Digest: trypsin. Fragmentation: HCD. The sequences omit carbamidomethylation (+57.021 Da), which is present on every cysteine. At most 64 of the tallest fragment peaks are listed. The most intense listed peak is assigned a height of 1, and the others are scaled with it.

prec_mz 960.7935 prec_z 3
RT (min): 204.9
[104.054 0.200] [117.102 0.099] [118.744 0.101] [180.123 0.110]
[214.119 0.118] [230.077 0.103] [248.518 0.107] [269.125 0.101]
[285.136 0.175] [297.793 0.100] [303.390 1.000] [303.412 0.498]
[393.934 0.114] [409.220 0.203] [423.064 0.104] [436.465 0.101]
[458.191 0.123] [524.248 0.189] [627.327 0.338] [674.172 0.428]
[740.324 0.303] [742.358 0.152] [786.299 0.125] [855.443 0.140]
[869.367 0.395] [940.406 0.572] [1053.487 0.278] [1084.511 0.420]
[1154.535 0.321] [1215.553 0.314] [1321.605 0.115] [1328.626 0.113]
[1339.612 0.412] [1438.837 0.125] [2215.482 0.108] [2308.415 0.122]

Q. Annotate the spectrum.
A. 409.22 [y(3)] | 524.25 [y(4)] | 740.32 [y(6)] | 869.37 [y(7)] | 940.41 [y(8)] | 1053.49 [y(9)] | 1154.54 [y(10)] | 1339.61 [y(12)] | 285.14 [b(2)] | 627.33 [b(6)] | 742.36 [b(7)] | 855.44 [b(8)] | 1084.51 [b(10)] | 1215.55 [b(11)] | 1328.63 [b(12)] | 1321.61 [y(12)-H2O] | 214.12 [int NV] | 230.08 [int ND] | 458.19 [int DLND] | 104.05 [Imm-M]

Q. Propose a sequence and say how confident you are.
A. HFTAGIDLNDMINVGQTLAETDDYAR [secure]

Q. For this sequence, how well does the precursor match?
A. Calc. m/z 960.7871, error +6.6 ppm.

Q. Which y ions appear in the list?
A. y3, y4, y6, y7, y8, y9, y10 and y12.

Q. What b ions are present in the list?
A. b2, b6, b7, b8, b10, b11 and b12.

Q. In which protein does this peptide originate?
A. Delta(3,5)-Delta(2,4)-dienoyl-CoA isomerase, mitochondrial (Dmel\CG9577, Q9W5W8), residues 98 to 123.